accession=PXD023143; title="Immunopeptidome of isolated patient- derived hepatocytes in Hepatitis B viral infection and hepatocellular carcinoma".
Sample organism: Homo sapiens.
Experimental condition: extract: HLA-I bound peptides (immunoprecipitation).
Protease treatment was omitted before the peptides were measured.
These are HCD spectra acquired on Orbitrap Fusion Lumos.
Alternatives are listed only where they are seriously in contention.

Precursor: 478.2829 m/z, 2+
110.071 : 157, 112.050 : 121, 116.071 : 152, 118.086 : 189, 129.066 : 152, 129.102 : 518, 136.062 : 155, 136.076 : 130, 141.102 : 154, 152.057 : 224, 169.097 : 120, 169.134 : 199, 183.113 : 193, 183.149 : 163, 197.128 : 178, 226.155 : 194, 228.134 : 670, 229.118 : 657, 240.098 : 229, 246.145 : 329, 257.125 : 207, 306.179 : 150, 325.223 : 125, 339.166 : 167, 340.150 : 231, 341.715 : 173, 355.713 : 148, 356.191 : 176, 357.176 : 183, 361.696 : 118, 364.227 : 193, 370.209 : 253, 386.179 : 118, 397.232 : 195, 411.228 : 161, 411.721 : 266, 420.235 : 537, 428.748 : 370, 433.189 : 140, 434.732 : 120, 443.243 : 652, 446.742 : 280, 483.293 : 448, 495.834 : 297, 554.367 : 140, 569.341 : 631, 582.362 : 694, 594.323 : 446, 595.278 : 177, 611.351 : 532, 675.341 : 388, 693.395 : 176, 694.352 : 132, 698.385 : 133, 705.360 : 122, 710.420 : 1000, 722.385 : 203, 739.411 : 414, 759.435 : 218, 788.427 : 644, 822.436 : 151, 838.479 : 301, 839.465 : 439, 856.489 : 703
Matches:
#1 VPKSAVQQV (near certain, 99%)
Modifications: none
Chemical formula: C42H74N12O13
Calculated mass: 954.5498 Da
Precursor mass error: +1.5 ppm
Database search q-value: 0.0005
Source protein: Zinc finger and BTB domain-containing protein 11 (ZBTB11, O95625)
Organism: Homo sapiens
Observed mass: 954.551 Da
Order not fixed by the main ion series: S4-A5
Peak identities:
118.086 → y(1)+
169.134 → a(2)+
197.128 → b(2)+
228.134 → y(2)-H2O+
229.118 → y(2)-NH3+
246.145 → y(2)+
325.223 → b(3)+
355.713 → b(7)++
356.191 → y(3)-H2O+
357.176 → y(3)-NH3+
411.228 → b(8)-NH3++
420.235 → y(8)-NH3++
428.748 → y(8)++
483.293 → b(5)+
554.367 → a(6)+
582.362 → b(6)+
611.351 → internal PKSAVQ
693.395 → b(7)-NH3+
710.420 → b(7)+
759.435 → y(7)+
838.479 → b(8)+
839.465 → y(8)-NH3+
856.489 → y(8)+